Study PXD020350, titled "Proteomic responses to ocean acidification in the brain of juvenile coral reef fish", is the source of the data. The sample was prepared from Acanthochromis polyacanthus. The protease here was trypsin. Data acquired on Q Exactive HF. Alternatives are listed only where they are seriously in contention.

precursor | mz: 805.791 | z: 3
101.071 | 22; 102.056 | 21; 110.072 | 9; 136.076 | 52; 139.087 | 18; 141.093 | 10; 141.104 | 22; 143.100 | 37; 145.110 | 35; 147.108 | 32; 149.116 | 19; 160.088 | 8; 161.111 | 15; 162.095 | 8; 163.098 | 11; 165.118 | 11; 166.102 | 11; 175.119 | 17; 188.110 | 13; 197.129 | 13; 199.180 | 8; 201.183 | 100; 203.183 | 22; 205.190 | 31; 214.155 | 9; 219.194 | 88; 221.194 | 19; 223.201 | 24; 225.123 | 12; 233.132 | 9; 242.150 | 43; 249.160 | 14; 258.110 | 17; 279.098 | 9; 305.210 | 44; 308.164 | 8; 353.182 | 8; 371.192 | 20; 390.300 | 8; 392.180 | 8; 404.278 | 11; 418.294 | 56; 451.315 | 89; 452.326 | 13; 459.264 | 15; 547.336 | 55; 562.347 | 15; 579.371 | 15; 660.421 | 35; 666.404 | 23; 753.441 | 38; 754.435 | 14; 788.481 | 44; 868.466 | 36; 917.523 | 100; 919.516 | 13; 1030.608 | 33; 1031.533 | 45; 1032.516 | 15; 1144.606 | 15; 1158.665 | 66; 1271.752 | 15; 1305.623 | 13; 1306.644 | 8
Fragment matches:
101.07 Q immonium
102.06 E immonium
136.08 Y immonium
214.16 LQ-CO internal
242.15 LQ internal
258.11 QE internal
279.10 YD internal
305.21 intact tag
353.18 ELQ-H2O internal
371.19 ELQ internal
390.30 a1
392.18 LYD internal
418.29 b1
451.32 y1
547.34 b2
562.35 y2-NH3
579.37 y2
660.42 b3
666.40 y3
753.44 y4
788.48 b4
868.47 y5
917.52 b5
1030.61 b6
1031.53 y6
1144.61 y7
1158.67 b7
1271.75 b8
Candidates:
- (itraq8)-LELQELQILYDSSQK(itraq8) (high)
Mods: an iTRAQ 8-plex tag on the N-terminus and an iTRAQ 8-plex tag on K15
Theoretical neutral mass: 2414.3518 Da
Matched intensity: 56%
Bonds covered: 14 of 14
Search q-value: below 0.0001
Precursor neutral mass: 2414.351 Da